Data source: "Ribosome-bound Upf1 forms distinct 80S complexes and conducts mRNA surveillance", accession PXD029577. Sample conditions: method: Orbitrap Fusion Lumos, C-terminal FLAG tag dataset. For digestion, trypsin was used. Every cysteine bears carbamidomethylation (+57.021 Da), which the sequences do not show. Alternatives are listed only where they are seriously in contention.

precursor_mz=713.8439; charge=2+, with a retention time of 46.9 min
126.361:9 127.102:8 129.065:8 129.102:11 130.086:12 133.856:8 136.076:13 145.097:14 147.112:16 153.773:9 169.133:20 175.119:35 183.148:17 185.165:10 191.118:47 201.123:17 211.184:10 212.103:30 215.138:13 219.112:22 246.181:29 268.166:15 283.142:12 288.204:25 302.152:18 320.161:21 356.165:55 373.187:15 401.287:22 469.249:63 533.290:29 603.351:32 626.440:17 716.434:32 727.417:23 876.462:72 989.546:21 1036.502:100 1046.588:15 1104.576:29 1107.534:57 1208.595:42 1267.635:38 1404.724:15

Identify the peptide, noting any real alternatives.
{"AFTACCLSDILR": "99%"}

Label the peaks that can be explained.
{"175.119": "y1", "191.118": "a2", "201.123": "internal LS", "219.112": "b2", "288.204": "y2", "302.152": "b3-H2O", "320.161": "b3", "373.187": "b4-H2O", "401.287": "y3", "603.351": "y5", "716.434": "y6", "876.462": "y7", "1036.502": "y8", "1107.534": "y9", "1208.595": "y10"}

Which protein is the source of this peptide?
Sister chromatid cohesion protein PDS5 (PDS5, Q04264), residues 74 to 85.

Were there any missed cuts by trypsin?
Zero missed sites.